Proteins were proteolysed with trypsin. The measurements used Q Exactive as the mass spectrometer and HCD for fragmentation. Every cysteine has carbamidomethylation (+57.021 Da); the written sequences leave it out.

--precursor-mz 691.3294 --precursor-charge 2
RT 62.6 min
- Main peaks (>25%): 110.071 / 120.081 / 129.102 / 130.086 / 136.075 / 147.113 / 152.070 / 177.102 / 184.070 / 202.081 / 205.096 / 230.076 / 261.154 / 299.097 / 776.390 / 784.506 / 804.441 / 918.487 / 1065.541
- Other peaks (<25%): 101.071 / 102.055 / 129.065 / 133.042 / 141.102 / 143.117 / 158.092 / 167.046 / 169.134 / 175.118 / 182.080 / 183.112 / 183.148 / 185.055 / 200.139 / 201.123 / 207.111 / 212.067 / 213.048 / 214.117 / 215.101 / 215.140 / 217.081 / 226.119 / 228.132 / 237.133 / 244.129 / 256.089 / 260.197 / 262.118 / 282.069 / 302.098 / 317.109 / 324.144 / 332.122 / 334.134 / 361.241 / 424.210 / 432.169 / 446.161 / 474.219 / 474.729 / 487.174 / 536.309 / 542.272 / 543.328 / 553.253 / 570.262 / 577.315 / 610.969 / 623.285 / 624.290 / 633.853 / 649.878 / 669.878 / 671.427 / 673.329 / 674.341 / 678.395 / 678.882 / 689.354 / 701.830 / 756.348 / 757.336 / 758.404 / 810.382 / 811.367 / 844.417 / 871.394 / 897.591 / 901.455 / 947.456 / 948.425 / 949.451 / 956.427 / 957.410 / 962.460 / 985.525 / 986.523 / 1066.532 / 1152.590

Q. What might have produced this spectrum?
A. NDSFNINTDTLK (prob. 99%)

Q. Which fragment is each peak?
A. 129.102 y1-H2O | 230.076 b2 | 120.081 Imm-F | 147.113 y1 | 299.097 b3-H2O | 918.487 y8 | 804.441 y7 | 130.086 y1-NH3 | 202.081 a2 | 1065.541 y9 | 213.048 b2-NH3 | 361.241 y3 | 1152.590 y10 | 577.315 y5 | 317.109 b3 | 212.067 b2-H2O | 674.341 y6-NH3 | 432.169 int. NTDT | 260.197 y2 | 901.455 y8-NH3 | 446.161 b4-H2O

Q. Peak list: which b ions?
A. b2 and b3.

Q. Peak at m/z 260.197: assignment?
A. m/z 260.197 corresponds to y2, i.e. the last 2 residues (LK), charge 1+.

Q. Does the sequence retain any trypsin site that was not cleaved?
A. Missed cleavages: none.

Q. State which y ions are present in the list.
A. y1, y2, y3, y5, y7, y8, y9 and y10.